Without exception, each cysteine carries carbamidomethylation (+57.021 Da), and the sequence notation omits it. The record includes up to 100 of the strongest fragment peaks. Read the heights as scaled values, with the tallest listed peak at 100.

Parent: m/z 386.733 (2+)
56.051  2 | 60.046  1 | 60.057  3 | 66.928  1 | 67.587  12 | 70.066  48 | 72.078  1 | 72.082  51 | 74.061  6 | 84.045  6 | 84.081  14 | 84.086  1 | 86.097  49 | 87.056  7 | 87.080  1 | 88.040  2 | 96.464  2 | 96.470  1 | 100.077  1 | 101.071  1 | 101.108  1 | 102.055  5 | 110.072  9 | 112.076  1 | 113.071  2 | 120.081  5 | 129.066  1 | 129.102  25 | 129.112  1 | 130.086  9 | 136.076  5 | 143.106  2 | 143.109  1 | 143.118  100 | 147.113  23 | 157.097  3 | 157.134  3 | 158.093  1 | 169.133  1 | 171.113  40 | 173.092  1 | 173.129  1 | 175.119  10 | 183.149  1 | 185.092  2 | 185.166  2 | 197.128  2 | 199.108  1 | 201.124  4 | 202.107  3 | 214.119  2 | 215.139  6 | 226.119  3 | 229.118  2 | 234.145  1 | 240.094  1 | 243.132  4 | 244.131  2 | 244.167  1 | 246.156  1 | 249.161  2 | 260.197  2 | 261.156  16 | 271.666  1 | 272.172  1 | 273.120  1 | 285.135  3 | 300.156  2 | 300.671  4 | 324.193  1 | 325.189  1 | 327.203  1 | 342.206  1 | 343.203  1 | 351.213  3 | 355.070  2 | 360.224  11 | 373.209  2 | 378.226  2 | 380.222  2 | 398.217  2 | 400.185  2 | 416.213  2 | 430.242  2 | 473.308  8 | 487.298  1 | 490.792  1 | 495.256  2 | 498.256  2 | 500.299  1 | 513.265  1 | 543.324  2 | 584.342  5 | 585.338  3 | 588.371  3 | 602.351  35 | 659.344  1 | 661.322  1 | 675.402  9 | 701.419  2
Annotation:
- y1 +K, 147.113
- y2 +N, 261.156
- y3 +V, 360.224
- y4 +I, 473.308
- y5 +E, 602.351
- y6 +V, 701.419
- y6^2, 351.213
- b2 +AV, 171.113
- b3 +E, 300.156
- y1-18, 129.102
- y1-17, 130.086
- y2-17, 244.131
- y5-18, 584.342
- y6-18^2, 342.206
- a2, 143.118
- int VE-28, 201.124
- int VN, 214.119
- int EI-28, 215.139
- int VE, 229.118
- int EI, 243.132
- int IVN, 327.203
- immonium V, 72.082
- immonium E-18, 84.045
- immonium K-17, 84.081
- immonium L/I, 86.097
- immonium N, 87.056
- immonium K, 101.108
- immonium E, 102.055
Top hit: AVEIVNK
Certainty: 0.99
Modifications: none; Calculated monoisotopic mass: 771.4491 Da; Cleavages seen: 6 of 6; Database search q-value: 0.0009; Source protein: Fatty-acid and retinol-binding protein 1 (WBGene00277300, H3F100); Species: Pristionchus pacificus; Precursor neutral mass: 771.451 Da

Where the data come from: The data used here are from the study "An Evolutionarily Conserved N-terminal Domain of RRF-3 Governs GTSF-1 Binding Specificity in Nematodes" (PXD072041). The study's record names Caenorhabditis briggsae and Pristionchus pacificus. Conditions of this sample: material: whole animals (gravid adults); genotype: wild type; treatment: IgG control (rabbit IgG); time: adult; extract: immunoprecipitation. The digesting enzyme was trypsin. MS/MS on Q Exactive Plus, fragmentation by HCD.